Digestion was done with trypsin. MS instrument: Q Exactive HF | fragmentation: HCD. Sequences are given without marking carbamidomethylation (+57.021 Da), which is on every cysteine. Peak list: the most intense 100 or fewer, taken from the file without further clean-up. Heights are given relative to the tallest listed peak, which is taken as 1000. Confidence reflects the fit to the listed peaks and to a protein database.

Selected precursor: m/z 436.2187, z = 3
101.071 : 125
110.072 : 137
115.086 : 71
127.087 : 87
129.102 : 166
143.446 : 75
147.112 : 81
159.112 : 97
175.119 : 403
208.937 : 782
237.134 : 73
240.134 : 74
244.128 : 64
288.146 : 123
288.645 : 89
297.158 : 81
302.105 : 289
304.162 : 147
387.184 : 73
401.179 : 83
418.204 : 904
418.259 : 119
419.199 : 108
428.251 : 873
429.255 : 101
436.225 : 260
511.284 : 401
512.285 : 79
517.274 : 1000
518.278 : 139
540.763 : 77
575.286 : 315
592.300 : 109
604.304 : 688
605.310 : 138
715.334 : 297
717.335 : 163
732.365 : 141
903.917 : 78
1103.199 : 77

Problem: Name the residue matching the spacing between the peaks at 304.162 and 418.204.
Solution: The observed gap, 114.042, agrees with the residue mass of asparagine (N), 114.043.

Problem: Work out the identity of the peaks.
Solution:
y1+ +R	175.119
y2+ +E	304.162
y3+ +N	418.204
y4+ +V	517.274
y5+ +S	604.304
y6+ +Q	732.365
b2+ +KD	244.128
b4+ +IA	428.251
b5+ +M(ox)	575.286
b5++	288.146
y3-NH3+	401.179
y6-NH3+	715.334
b5-CH4SO+	511.284
Imm-Q	101.071
b5++ M+1	288.645
b4+ M+1	429.255
b5-CH4SO+ M+1	512.285
y4+ M+1	518.278
y5+ M+1	605.310

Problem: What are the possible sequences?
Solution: KDIAM(ox)QSVNER - 99%

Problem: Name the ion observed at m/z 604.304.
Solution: Identity of m/z 604.304: y5+ - the last 5 residues (SVNER), charge 1+.

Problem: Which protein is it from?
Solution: Histidinol dehydrogenase (hisD, A0A3Q8CKL1, Liquorilactobacillus hordei), residues 290 to 300.

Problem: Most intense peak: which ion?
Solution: The annotation at m/z 517.274 is y4+, which stands for the last 4 residues (VNER), charge 1+.

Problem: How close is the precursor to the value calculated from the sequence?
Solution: Taking 436.2188 as the calculated m/z, the error equals -0.3 ppm.